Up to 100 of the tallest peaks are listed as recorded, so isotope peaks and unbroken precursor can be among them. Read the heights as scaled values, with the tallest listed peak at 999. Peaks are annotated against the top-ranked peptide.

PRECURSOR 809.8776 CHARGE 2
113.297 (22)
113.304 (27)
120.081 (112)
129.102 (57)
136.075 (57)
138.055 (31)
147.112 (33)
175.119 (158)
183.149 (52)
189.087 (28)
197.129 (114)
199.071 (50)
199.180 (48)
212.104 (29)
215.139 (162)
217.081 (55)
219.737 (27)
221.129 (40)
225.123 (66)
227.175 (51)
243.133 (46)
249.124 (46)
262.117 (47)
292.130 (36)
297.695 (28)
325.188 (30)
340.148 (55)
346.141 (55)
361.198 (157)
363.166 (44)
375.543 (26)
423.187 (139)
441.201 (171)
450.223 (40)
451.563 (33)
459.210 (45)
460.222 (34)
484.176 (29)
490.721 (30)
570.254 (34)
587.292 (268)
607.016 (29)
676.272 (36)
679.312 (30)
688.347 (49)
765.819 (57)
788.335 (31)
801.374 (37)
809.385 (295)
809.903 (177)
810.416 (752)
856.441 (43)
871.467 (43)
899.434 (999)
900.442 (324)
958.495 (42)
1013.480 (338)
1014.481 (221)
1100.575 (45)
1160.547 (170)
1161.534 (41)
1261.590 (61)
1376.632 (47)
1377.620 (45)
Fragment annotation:
- y1 +R, 175.119
- y2 +W, 361.198
- y4 +PE, 587.292
- y5 +T, 688.347
- y7 +PN, 899.434
- y7 2+, 450.223
- y8 +N, 1013.480
- y9 +F, 1160.547
- y10 +T, 1261.590
- y11 +D, 1376.632
- b2 +EL, 243.133
- b4 +DT, 459.210
- b2-H2O, 225.123
- b3-H2O, 340.148
- b4-H2O, 441.201
- a2, 215.139
- p-NH3 2+, 801.374
- int(DT-CO), 189.087
- int(DT-H2O), 199.071
- int(NP), 212.104
- int(DT), 217.081
- int(TF-CO), 221.129
- int(TF), 249.124
- int(FN), 262.117
- int(TFN), 363.166
- int(TFNP), 460.222
- immonium F, 120.081
- y7 M+1, 900.442
- y8 M+1, 1014.481
Possible identities:
* ELDTFNPNTPEWR | 0.99
Modifications: none
Formula: C72H103N19O24
Calculated monoisotopic mass: 1617.7423 Da
Error: -1.0 ppm
Intensity explained: 60%
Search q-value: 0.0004
Protein match: VPS10 domain-containing receptor SorCS2 (Sorcs2, Q9EPR5)
Protein positions: 969-981
Organism: Mus musculus
Order taken from the database: E1-L2, P7-N8, P10-E11

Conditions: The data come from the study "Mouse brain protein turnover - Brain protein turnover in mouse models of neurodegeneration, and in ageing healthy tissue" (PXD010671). In terms of species, the sample is from Mus musculus. The sample: medium: heavy lysine (13C6-lysine) diet. Digestion of the proteins employed trypsin. For these measurements the instrument was Q Exactive and fragmentation was done by HCD.